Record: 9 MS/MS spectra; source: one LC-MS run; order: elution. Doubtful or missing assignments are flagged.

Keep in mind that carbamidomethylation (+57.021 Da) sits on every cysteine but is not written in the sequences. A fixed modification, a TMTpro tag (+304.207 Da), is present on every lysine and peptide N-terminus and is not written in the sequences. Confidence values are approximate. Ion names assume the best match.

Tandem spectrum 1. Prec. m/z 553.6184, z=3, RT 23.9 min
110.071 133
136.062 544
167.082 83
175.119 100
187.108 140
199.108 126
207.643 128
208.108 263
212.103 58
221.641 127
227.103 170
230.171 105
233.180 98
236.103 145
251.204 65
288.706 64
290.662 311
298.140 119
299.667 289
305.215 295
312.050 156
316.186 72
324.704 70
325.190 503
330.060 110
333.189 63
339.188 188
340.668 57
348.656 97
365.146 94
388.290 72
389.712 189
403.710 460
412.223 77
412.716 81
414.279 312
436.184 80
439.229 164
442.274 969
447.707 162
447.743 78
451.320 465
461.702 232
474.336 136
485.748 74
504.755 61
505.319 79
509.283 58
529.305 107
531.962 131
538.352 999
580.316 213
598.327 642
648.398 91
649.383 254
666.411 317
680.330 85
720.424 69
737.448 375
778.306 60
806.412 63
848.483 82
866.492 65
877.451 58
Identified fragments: y1 +K = 451.320; y2 +S = 538.352; y3 +Q = 666.411; y4 +A = 737.448; y5 +E = 866.492; b1 +H = 442.274; b1^2+ = 221.641; b2 +S = 529.305; b3^2+ +S[Phospho] = 348.656; b5^2+ +PE = 461.702; y3-H2O = 648.398; y3-NH3 = 649.383; y3-H2O^2+ = 324.704; y4-NH3 = 720.424; y5-H2O = 848.483; b3-H3PO4 = 598.327; b3-H3PO4^2+ = 299.667; b5-H3PO4^2+ = 412.716; a1 = 414.279; int PE-CO = 199.108; int PE = 227.103; int PEA = 298.140; Imm-H = 110.071; whole tag = 305.215
First choice: HSS[Phospho]PEAQSK
Assignment confidence: 0.98
Not ruled out: n/a
Backbone bonds with an ion: 8 of 8; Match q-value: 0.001; Organism: Homo sapiens; Observed mass: 1657.833 Da

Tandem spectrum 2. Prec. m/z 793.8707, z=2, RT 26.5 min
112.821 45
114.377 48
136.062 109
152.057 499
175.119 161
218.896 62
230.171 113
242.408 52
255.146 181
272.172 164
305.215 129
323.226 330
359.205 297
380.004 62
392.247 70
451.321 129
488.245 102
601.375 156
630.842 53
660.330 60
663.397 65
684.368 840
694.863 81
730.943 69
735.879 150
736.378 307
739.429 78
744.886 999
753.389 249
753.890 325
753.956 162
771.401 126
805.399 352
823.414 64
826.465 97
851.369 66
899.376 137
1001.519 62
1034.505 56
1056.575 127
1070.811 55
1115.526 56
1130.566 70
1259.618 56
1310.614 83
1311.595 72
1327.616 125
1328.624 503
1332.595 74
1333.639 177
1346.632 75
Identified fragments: y1 +R = 175.119; y2 +P = 272.172; y3 +S = 359.205; y4 +E = 488.245; y6 +PV = 684.368; y7 +S[Phospho] = 851.369; b1 +S = 392.247; b4 +QTD = 736.378; y2-NH3 = 255.146; y7-H3PO4 = 753.389; b5-H3PO4 = 805.399; b7-H3PO4 = 1001.519; b8-H3PO4 = 1130.566; precursor-H3PO4^2+ = 744.886; whole tag = 305.215
First choice: SQTDS[Phospho]PVESPR
Assignment confidence: 0.99
Not ruled out: n/a
Backbone bonds with an ion: 7 of 10; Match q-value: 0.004; Organism: Homo sapiens; Observed mass: 1585.727 Da

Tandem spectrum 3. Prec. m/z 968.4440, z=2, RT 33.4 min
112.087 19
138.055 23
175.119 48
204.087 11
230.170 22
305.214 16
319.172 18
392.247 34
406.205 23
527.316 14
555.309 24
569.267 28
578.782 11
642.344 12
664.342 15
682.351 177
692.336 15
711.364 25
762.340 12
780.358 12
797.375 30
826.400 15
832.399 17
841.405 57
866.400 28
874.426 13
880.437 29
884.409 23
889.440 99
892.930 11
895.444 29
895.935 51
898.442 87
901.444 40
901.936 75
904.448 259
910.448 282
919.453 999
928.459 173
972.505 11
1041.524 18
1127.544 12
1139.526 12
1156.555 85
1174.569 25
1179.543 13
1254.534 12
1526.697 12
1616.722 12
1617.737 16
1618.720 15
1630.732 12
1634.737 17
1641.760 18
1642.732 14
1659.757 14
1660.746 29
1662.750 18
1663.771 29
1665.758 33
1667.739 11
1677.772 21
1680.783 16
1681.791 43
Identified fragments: y1 +R = 175.119; y3 +SG = 319.172; y4 +S = 406.205; y5 +Y = 569.267; y6 +L = 682.351; y7 +D = 797.375; y8 +S = 884.409; y10 +SR = 1127.544; b1 +S = 392.247; b2 +Y = 555.309; b3 +S = 642.344; b8 = 1254.534; y6-H2O = 664.342; y7-NH3 = 780.358; y8-H2O = 866.400; b4-H3PO4 = 711.364; b7-H3PO4 = 1041.524; b8-H3PO4 = 1156.555; b8-H3PO4^2+ = 578.782; b13-H3PO4 = 1663.771; b13-H3PO4^2+ = 832.399; a2 = 527.316; precursor-H3PO4^2+ = 919.453; Imm-R-NH3 = 112.087; whole tag = 305.214
First choice: SYSS[Phospho]SRSDLYSSGR
Assignment confidence: 0.70
Not ruled out: SYSSSRS[Phospho]DLYSSGR (prob. 0.20); SYSSS[Phospho]RSDLYSSGR (prob. 0.05)
The doubt is over which residue is modified.
Organism: Homo sapiens; Observed mass: 1934.873 Da

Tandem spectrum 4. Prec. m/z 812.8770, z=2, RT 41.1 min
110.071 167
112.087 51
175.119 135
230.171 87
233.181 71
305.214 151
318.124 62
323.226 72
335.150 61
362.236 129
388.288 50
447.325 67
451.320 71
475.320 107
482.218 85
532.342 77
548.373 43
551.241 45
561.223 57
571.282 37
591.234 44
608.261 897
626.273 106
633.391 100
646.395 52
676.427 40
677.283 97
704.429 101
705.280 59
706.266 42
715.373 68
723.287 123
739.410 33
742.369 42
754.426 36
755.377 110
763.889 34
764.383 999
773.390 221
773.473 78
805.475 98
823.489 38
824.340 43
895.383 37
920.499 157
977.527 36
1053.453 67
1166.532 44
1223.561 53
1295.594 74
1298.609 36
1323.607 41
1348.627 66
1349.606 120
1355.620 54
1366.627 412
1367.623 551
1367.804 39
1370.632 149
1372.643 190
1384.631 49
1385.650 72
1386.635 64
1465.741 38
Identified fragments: y1 +R = 175.119; y2 +C = 335.150; y3 +F = 482.218; b1 +G = 362.236; b2 +I = 475.320; b3 +G = 532.342; b4 +T = 633.391; b5 +A = 704.429; b6 +T = 805.475; y2-NH3 = 318.124; y4-H3PO4 = 551.241; y5-H3PO4 = 608.261; a2 = 447.325; a5 = 676.427; precursor-H3PO4^2+ = 763.889; Imm-R-NH3 = 112.087; whole tag = 305.214
First choice: GIGTATNGS[Phospho]FCR
Assignment confidence: 0.90
Not ruled out: GIGTAT[Phospho]NGSFCR (prob. 0.05)
The doubt is over which residue is modified.
Backbone bonds with an ion: 9 of 11; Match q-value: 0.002; Organism: Homo sapiens; Observed mass: 1623.739 Da

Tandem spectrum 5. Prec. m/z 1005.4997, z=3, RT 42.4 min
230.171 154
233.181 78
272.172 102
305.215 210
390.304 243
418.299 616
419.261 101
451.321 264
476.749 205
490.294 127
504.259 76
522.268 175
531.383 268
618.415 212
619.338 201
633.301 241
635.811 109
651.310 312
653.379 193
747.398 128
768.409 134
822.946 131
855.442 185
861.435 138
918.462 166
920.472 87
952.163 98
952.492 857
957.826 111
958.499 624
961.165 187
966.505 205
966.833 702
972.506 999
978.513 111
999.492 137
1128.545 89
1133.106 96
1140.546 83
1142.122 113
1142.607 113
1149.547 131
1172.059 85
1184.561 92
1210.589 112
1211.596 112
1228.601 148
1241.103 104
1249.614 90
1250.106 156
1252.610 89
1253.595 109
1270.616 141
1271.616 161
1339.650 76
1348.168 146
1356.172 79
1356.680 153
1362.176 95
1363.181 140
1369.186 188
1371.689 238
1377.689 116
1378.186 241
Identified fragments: y2 +PR = 272.172; y4 +SY = 522.268; y5 +E = 651.310; y11 = 1270.616; y11^2+ = 635.811; b1 +I = 418.299; b2 +I = 531.383; b3 +S = 618.415; y4-H2O = 504.259; y5-H2O = 633.301; y11-H2O = 1252.610; y11-NH3 = 1253.595; y12-H3PO4 = 1339.650; b14-H3PO4^2+ = 822.946; a1 = 390.304; whole tag = 305.215; y11 isotope = 1271.616
First choice: IISPGSSTPSSTRS[Phospho]PPPGRDESYPR at M+2
Assignment confidence: 0.70
Not ruled out: IISPGS[Phospho]STPSSTRSPPPGRDESYPR at M+2 (prob. 0.10)
The doubt is over which residue is modified.
Observed mass: 3013.477 Da (M+2 peak)

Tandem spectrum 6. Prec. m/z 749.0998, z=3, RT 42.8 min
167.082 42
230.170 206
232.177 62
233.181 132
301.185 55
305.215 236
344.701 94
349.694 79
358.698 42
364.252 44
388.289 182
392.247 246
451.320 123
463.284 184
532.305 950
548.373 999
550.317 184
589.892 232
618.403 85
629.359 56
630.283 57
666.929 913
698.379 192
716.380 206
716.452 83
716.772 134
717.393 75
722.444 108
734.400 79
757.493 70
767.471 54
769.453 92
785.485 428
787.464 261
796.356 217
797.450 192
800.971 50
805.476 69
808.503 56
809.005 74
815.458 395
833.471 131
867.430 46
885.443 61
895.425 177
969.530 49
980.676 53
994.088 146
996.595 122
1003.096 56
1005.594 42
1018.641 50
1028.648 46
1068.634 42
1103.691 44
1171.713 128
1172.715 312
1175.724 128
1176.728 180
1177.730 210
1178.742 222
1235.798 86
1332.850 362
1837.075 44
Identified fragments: y1 +K = 451.320; y2 +P = 548.373; y3 +K = 980.676; y5^2+ +PT = 589.892; y6 +G = 1235.798; y6^2+ = 618.403; y7 +P = 1332.850; y7^2+ = 666.929; y10^2+ +PSV = 808.503; b1 +S = 392.247; b2 +A = 463.284; b3 +S[Phospho] = 630.283; b3-H3PO4 = 532.305; b4-H3PO4 = 629.359; b5-H2O = 796.356; b6-H3PO4 = 815.458; b6-H2O = 895.425; b8-H3PO4 = 969.530; a1 = 364.252; int PGPTK = 785.485; whole tag = 305.215; y10^2+ isotope = 809.005
First choice: SAS[Phospho]PSVPGPTKPK
Assignment confidence: 0.99
Not ruled out: n/a
Backbone bonds with an ion: 9 of 12; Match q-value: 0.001; Organism: Homo sapiens; Observed mass: 2244.278 Da

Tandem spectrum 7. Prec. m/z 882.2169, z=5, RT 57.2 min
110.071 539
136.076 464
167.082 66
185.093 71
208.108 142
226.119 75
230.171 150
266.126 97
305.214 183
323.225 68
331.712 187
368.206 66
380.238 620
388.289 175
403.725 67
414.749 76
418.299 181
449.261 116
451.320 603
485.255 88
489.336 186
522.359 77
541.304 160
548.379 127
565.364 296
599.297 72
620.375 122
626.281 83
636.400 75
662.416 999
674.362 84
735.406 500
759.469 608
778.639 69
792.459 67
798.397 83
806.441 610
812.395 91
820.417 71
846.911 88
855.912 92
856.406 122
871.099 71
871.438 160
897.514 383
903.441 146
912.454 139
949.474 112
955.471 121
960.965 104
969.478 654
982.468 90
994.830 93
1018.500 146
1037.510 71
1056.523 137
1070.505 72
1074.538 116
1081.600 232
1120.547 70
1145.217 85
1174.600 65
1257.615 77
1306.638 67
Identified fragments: y1 +K = 451.320; y2 +N = 565.364; y3 +P = 662.416; y3^2+ = 331.712; y4 +P = 759.469; y4^2+ = 380.238; y8^2+ = 599.297; b1 +L = 418.299; b2 +A = 489.336; b3 +M = 620.375; b4 +D = 735.406; b5 +A = 806.441; b9 = 1257.615; b12^2+ +QTH = 812.395; b13^2+ +S = 855.912; b14^2+ +L = 912.454; b15^2+ +N = 969.478; b17^2+ +PL = 1074.538; b19^2+ +LS = 1174.600; y5-H3PO4^2+ = 414.749; b13-H2O^2+ = 846.911; b14-H2O^2+ = 903.441; b15-NH3^2+ = 960.965; int PS-H2O = 167.082; int PS = 185.093; int QP = 226.119; int HQ = 266.126; Imm-H = 110.071; Imm-Y = 136.076; whole tag = 305.214
First choice: LAMDAYSSNQTHSLNPLLSHGS[Phospho]PHHQPSSS[Phospho]PPNK at M+2
Assignment confidence: 0.45
Not ruled out: LAMDAYSSNQTHSLNPLLSHGSPHHQPS[Phospho]SS[Phospho]PPNK at M+2 (prob. 0.20); LAMDAYSSNQTHSLNPLLSHGSPHHQPSS[Phospho]S[Phospho]PPNK at M+2 (prob. 0.05); LAMDAYSSNQTHSLNPLLSHGS[Phospho]PHHQPS[Phospho]SSPPNK at M+2 (prob. 0.05)
The doubt is over which residue is modified.
Observed mass: 4406.048 Da (M+2 peak)

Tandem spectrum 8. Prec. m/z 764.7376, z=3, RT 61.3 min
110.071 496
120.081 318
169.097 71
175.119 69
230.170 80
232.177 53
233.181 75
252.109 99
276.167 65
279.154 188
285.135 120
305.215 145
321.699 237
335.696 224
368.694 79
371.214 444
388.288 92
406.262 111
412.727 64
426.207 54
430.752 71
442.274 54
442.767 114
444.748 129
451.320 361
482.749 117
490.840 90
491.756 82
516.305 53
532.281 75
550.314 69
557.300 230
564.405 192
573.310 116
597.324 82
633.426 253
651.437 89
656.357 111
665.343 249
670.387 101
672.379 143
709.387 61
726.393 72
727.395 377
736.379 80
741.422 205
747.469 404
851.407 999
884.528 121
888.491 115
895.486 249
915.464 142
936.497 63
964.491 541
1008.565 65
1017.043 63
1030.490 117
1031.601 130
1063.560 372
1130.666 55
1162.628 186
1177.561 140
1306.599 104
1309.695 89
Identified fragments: y1 +K = 451.320; y2 +L = 564.405; y5^2+ +HNS[Phospho] = 491.756; b1 +T = 406.262; b3 +GS = 550.314; b4 +D = 665.343; b5 +A = 736.379; b6 +D = 851.407; b7 +L = 964.491; b8 +V = 1063.560; b9 +V = 1162.628; b10 +F = 1309.695; y3-H3PO4 = 633.426; y4-H3PO4 = 747.469; y5-H3PO4 = 884.528; y5-H3PO4^2+ = 442.767; y5-H2O^2+ = 482.749; y6-H3PO4 = 1031.601; y6-H3PO4^2+ = 516.305; y7-H3PO4 = 1130.666; a7 = 936.497; int HN = 252.109; int FH = 285.135; Imm-H = 110.071; Imm-F = 120.081; whole tag = 305.215
First choice: TGSDADLVVFHNS[Phospho]LK at M+1
Assignment confidence: 0.99
Not ruled out: n/a
Backbone bonds with an ion: 11 of 14; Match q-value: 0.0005; Organism: Homo sapiens; Observed mass: 2291.191 Da (M+1 peak)

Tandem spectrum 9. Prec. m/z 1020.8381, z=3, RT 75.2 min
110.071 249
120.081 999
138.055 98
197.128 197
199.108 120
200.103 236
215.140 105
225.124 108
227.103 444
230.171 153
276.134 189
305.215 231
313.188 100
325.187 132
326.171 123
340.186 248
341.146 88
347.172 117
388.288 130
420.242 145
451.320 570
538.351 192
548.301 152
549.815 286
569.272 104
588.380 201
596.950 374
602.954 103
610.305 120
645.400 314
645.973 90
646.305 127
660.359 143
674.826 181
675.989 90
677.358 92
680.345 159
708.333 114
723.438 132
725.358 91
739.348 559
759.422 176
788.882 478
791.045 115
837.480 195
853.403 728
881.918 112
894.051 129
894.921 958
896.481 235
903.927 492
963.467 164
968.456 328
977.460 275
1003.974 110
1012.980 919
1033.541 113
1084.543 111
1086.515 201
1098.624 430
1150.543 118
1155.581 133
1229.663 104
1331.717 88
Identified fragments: y1 +K = 451.320; y2 +S = 538.351; y7 = 1084.543; y8 +A = 1155.581; b4 = 723.438; b5 +N = 837.480; y17-NH3^2+ = 963.467; Imm-F = 120.081; whole tag = 305.215
First choice: TFGLNLS[Phospho]SDSSALGAVASDSEQSK at M+1
Assignment confidence: 0.35
Not ruled out: TFGLNLSS[Phospho]DSSALGAVASDSEQSK at M+1 (prob. 0.10); TFGLNLSSDS[Phospho]SALGAVASDSEQSK at M+1 (prob. 0.05)
The doubt is over which residue is modified.
Observed mass: 3059.492 Da (M+1 peak)

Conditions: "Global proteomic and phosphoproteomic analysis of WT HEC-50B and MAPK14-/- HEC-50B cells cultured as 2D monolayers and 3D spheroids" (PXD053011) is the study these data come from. The biological material was derived from Homo sapiens. Experimental condition: strain: HEC-50B; material: cells; time: 12 days culture; extract: phosphopeptides (Fe-NTA enrichment); mixed conditions: wild type and MAPK14 knockout, 2D monolayer and 3D spheroid; fraction: 3. Digest: trypsin. MS instrument: Orbitrap Exploris 480 | fragmentation: HCD.